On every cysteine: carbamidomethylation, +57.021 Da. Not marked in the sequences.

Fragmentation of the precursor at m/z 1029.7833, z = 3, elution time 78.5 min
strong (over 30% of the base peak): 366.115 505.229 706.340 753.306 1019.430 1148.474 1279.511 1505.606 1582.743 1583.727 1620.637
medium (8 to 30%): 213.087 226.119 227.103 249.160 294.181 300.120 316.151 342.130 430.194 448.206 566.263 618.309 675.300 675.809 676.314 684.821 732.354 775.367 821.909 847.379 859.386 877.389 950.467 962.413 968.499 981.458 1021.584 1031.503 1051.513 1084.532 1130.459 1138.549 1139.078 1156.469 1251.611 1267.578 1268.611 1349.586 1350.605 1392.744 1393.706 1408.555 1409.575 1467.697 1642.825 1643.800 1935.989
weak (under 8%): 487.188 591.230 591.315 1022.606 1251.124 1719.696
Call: YLKGEDPFTSETVDPEMEGDDNLGGEDK
Estimated confidence: confident, 99%
Monoisotopic mass: 3086.3186 Da | Error: +3.1 ppm | Matched intensity: 68% | Backbone bonds with an ion: 19 of 27 | Protein match: A-kinase anchor protein 8 (AKAP8, O43823) | Protein positions: 539-566 | Organism: Homo sapiens
What each peak is: 213.087 (int DP); 227.103 (int PE); 249.160 (a2); 316.151 (int TVD); 342.130 (int EDP); 430.194 (y4-H2O); 448.206 (y4); 487.188 (int PEME); 505.229 (y5); 591.315 (b5); 618.309 (y6); 675.809 (b12-H2O²⁺); 676.314 (b12-NH3²⁺); 684.821 (b12²⁺); 706.340 (b6); 732.354 (y7); 753.306 (y14²⁺); 847.379 (y8); 950.467 (b8); 962.413 (y9); 1019.430 (y10); 1051.513 (b9); 1130.459 (y11-H2O); 1138.549 (b10); 1148.474 (y11); 1267.578 (b11); 1279.511 (y12); 1350.605 (b12-H2O); 1408.555 (y13); 1467.697 (b13); 1505.606 (y14); 1582.743 (b14); 1620.637 (y15); 1719.696 (y16)

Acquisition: Source species: Homo sapiens. The sample: treatment: SP1 motif DNA; method: label-free; digestion: trypsin and LysC. Digestion protease: trypsin. Note that fragmentation was by HCD.